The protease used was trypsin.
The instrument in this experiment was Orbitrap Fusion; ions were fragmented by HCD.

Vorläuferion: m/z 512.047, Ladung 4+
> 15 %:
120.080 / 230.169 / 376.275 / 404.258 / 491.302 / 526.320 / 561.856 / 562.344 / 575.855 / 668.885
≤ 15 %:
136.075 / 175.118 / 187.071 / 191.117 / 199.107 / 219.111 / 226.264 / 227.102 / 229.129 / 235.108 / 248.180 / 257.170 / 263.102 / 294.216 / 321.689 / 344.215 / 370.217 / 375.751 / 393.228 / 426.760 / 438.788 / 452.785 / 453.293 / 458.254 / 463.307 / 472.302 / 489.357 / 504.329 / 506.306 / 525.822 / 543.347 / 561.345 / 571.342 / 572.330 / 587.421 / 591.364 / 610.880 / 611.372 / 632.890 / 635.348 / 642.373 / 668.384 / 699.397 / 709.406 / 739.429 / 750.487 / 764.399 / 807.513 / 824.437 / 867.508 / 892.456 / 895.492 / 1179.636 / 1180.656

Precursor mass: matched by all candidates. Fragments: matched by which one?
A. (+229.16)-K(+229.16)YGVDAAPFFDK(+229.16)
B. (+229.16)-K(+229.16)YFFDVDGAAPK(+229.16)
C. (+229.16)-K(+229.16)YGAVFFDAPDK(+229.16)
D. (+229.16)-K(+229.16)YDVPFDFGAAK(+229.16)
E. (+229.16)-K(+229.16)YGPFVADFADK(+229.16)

Choice E, (+229.16)-K(+229.16)YGPFVADFADK(+229.16).

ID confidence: very strong, 99%
Peaks accounted for: 376.275 = y1+; 491.302 = y2+; 562.344 = y3+; 709.406 = y4+; 824.437 = y5+; 587.421 = b1+; 294.216 = b1++; 750.487 = b2+; 375.751 = b2++; 807.513 = b3+; 404.258 = b3++; 452.785 = b4++; 526.320 = b5++; 575.855 = b6++; 611.372 = b7++; 668.885 = b8++; 187.071 = int(AD); 191.117 = int(FA-CO); 219.111 = int(FA); 235.108 = int(DF-CO); 263.102 = int(DF); 120.080 = immonium F; 136.075 = immonium Y; 230.169 = whole tag